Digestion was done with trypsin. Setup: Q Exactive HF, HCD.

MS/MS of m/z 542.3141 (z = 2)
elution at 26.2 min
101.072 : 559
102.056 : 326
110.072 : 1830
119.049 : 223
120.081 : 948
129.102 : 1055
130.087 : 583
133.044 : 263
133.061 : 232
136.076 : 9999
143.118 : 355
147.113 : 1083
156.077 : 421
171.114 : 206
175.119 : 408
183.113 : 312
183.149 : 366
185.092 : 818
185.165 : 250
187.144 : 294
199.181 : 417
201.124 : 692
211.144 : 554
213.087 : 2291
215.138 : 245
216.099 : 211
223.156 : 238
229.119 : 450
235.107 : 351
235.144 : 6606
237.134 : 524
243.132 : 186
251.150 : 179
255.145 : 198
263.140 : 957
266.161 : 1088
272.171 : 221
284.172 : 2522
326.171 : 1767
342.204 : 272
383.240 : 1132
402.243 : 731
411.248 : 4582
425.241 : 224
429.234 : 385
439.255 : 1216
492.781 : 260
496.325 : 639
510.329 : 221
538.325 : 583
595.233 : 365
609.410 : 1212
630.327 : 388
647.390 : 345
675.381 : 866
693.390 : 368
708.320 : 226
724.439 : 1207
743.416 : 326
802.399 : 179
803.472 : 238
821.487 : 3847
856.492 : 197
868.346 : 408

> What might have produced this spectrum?
VYPDIIVHK, 0.99

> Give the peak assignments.
136.08 (imm. Y); 235.14 (a2+); 411.25 (y7++); 821.49 (y7+); 284.17 (y2+); 213.09 (internal-PD); 110.07 (imm. H); 326.17 (internal-PDI); 439.26 (internal-PDII); 609.41 (y5+); 724.44 (y6+); 383.24 (y3+); 266.16 (y2-H2O+); 147.11 (y1+); 129.10 (y1-H2O+); 263.14 (b2+); 675.38 (internal-PDIIVH); 185.09 (internal-PD-CO); 402.24 (y7-H2O++); 201.12 (internal-DI-CO); 496.33 (y4+); 538.33 (internal-PDIIV); 130.09 (y1-NH3+); 237.13 (internal-VH); 229.12 (internal-DI); 342.20 (internal-DII); 492.78 (y8++); 803.47 (y7-H2O+)

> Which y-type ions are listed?
y1, y2, y3, y4, y5, y6, y7 and y8.

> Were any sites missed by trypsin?
None present.